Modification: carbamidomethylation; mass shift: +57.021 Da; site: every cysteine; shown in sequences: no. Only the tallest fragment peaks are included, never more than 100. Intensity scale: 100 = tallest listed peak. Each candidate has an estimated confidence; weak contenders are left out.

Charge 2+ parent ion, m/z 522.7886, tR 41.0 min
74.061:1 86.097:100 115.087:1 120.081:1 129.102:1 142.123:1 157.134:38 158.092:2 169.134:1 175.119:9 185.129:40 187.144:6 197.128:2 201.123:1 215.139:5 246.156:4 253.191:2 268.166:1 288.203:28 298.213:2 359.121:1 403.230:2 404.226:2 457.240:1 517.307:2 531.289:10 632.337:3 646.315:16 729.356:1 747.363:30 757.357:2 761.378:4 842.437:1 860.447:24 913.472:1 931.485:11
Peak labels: 74.061 = imm. T; 86.097 = imm. L/I; 157.134 = a2; 158.092 = y1-NH3; 175.119 = y1; 185.129 = b2; 187.144 = int. LT-CO; 197.128 = int. LT-H2O; 215.139 = int. LT; 288.203 = y2; 298.213 = b3; 359.121 = int. DQD; 403.230 = y3; 457.240 = y8-H2O²⁺; 531.289 = y4; 646.315 = y5; 729.356 = y6-H2O; 747.363 = y6; 842.437 = y7-H2O; 860.447 = y7; 913.472 = y8-H2O; 931.485 = y8
Sequence: LALTDQDLR
Est. probability: 99%
Modifications: none
Elemental formula: C44H77N13O16
Calculated mass: 1043.5611 Da
Precursor error: +1.5 ppm
Intensity explained: 92%
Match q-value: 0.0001
Protein match: Tetratricopeptide repeat protein (MXAN_2541, Q1D9B3)
Location: 514-522
Species: Myxococcus xanthus
Residues the ladder does not order: none
Likely also present: ALVEDITAGR, 2+, precursor 522.79. Ions: 404.226 = y4; 517.307 = y5; 632.337 = y6; 761.378 = y7

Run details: The sample derives from Myxococcus xanthus DK 1622. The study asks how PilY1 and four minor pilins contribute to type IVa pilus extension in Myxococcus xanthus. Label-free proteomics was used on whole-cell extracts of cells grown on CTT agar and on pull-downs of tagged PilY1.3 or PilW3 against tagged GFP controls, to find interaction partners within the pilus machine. Sample details: strain: DK1622 derivative. Protease: trypsin. Instrument: Q Exactive.